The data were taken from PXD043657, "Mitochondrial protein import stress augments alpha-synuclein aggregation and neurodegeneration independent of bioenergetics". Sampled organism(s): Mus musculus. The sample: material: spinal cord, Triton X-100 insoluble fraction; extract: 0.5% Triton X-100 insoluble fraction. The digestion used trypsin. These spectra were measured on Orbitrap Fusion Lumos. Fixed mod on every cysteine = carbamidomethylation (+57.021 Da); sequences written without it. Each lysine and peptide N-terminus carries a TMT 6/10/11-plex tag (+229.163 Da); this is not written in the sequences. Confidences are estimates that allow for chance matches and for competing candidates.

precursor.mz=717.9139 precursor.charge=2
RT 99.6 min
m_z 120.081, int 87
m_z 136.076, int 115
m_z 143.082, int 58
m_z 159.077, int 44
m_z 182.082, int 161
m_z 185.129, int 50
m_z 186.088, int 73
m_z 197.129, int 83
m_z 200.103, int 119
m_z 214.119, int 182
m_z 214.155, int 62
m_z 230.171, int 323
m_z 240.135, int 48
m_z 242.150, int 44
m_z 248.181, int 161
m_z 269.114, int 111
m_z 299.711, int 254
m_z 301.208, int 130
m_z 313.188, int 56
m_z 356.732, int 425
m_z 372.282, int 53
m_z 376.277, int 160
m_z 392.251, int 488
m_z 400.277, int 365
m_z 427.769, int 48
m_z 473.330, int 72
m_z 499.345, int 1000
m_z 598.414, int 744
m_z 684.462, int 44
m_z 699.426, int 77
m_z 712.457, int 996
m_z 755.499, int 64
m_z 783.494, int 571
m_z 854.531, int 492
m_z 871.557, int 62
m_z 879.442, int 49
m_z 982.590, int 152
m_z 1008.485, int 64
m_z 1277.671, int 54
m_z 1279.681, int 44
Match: AVVVNAAQLASY, probability 99%
PTMs: only the fixed ones
Calculated monoisotopic mass: 1433.8081 Da
Precursor error: +3.6 ppm
Share of listed intensity explained: 73%
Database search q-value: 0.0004
From protein: Mitochondrial 2-oxoglutarate/malate carrier protein (Slc25a11, Q9CR62)
Position in protein: 191-202
Organism: Mus musculus
Termini: one end was not made by the enzyme
Fragment ions:
Imm-Y 136.076
internal AA 143.082
internal AS 159.077
y1 182.082
internal LA 185.129
internal NA 186.088
internal AQ 200.103
internal VN 214.119
internal QL-CO 214.155
cleaved tag 230.171
internal QL 242.150
y2 269.114
b1 301.208
internal VVN 313.188
a2 372.282
b2 400.277
b3 499.345
b4 598.414
a5 684.462
b5 712.457
a6 755.499
b6 783.494
b7 854.531
b8 982.590